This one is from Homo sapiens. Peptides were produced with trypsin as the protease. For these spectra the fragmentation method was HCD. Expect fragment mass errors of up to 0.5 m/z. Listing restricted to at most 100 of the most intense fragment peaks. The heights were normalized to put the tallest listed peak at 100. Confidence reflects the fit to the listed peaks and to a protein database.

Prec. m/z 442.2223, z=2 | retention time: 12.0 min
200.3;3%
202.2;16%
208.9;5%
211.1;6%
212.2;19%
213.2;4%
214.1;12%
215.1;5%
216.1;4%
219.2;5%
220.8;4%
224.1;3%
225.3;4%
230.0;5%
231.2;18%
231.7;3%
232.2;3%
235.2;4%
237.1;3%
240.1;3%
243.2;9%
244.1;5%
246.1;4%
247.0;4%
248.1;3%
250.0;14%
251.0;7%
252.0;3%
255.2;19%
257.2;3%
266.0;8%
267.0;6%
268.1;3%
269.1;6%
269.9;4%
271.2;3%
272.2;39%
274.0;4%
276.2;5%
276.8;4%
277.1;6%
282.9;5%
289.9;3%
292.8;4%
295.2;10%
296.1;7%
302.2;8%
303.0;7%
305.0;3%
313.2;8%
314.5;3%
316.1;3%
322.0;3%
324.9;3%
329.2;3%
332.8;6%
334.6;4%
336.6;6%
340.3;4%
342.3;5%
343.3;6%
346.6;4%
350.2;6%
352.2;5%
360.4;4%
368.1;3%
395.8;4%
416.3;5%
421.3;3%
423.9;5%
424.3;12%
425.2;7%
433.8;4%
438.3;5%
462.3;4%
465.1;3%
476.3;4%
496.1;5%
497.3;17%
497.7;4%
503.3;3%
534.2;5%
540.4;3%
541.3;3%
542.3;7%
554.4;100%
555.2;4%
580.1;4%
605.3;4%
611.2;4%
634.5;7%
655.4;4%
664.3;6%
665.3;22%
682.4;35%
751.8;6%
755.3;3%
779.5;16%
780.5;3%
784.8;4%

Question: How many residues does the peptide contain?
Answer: Residues: 9.

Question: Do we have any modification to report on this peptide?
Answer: Negative.

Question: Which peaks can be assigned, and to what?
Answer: y2 (272.2); y3 (343.3); y5 (497.3); y6 (554.4); y7 (682.4); b2 (202.2); b6 (541.3); y2-NH3 (255.2); y7-NH3 (665.3); b3-NH3 (313.2); a3 (302.2); y6 iso1 (555.2)

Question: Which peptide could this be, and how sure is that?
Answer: NSQGGPAPR
Reliability: secure
Other possibilities: none found

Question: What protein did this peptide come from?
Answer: Trinucleotide repeat-containing gene 6B protein (TNRC6B, Q9UPQ9), residues 913 to 921.

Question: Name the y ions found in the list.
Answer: y2, y3, y5, y6 and y7.

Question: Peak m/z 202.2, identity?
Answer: m/z 202.2 is b2: the first 2 residues (NS), charge 1+.

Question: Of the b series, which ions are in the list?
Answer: b2 and b6.